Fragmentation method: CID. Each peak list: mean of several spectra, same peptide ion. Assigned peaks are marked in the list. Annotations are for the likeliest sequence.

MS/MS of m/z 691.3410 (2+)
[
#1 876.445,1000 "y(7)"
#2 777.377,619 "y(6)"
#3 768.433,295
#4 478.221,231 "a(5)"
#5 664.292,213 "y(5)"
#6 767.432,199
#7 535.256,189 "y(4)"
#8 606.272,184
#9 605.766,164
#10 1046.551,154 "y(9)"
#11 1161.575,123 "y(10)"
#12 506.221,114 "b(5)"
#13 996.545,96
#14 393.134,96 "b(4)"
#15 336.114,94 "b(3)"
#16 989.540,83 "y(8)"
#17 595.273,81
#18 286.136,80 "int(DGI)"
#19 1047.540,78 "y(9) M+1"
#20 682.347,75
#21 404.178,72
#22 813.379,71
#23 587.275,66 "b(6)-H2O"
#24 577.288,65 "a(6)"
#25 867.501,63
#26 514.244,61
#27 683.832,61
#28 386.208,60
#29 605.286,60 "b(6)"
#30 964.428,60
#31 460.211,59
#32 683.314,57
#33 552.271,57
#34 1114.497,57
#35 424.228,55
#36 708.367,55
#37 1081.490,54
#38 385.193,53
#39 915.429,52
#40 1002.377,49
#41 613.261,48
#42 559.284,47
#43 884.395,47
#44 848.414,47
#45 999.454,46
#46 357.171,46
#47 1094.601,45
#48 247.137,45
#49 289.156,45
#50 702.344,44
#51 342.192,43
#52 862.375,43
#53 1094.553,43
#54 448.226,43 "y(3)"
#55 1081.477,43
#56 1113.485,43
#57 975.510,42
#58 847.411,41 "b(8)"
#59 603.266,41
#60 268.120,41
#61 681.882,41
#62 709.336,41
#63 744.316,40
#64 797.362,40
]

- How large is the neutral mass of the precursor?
  Mass (neutral) 1380.667 Da, computed as (m/z − 1.00728) × 2.

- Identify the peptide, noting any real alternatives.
  GYDGIVLESWSR [confident, 99%]

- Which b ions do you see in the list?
  b3, b4, b5, b6 and b8.

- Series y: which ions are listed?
  y3, y4, y5, y6, y7, y8, y9 and y10.

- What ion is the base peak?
  The ion at m/z 876.445 is y(7), corresponding to the last 7 residues (VLESWSR), charge 1+.